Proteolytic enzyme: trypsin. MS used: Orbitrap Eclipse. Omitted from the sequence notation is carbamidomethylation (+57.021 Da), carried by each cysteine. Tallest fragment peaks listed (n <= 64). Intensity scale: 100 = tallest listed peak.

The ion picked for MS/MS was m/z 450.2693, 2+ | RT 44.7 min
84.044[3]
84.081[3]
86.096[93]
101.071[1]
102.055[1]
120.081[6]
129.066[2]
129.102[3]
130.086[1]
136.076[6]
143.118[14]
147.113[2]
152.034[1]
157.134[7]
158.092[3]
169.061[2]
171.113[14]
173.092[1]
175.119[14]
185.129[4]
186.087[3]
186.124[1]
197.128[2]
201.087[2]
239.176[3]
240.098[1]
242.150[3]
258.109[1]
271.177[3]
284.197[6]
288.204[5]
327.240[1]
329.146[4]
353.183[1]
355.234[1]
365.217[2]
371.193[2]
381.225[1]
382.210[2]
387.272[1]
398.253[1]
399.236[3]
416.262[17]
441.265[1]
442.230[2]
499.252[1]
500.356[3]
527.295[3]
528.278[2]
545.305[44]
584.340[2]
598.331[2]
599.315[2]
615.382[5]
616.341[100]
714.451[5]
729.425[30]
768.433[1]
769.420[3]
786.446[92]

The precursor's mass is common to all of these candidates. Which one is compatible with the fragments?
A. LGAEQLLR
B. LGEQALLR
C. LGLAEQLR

The answer is C. Matched b and y fragment ions: 9 for A, 7 for B and 11 for C.

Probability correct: 99%
Marked peaks: {"imm(E-H2O)": 84.04, "imm(L/I)": 86.10, "imm(Q)": 101.07, "imm(E)": 102.06, "a2": 143.12, "int LA-CO": 157.13, "y1-NH3": 158.09, "b2": 171.11, "int AE-CO": 173.09, "y1": 175.12, "int LA": 185.13, "int AE": 201.09, "int EQ-H2O": 240.10, "int QL": 242.15, "int EQ": 258.11, "y2-NH3": 271.18, "b3": 284.20, "y2": 288.20, "a4": 327.24, "int AEQ": 329.15, "int EQL-H2O": 353.18, "b4": 355.23, "y6++": 365.22, "int EQL": 371.19, "y3-H2O": 398.25, "y3-NH3": 399.24, "y3": 416.26, "precursor-H2O++": 441.27, "int LAEQ": 442.23, "y4-H2O": 527.30, "y4-NH3": 528.28, "y4": 545.31, "y5-H2O": 598.33, "y5-NH3": 599.32, "y5": 616.34, "y6": 729.43, "y7-H2O": 768.43, "y7-NH3": 769.42, "y7": 786.45}
Likely interfering peptide: GQVDLIVR, charge 2, m/z 450.27; its peaks: b2 186.09, y3 387.27, y4 500.36, y5 615.38, y6 714.45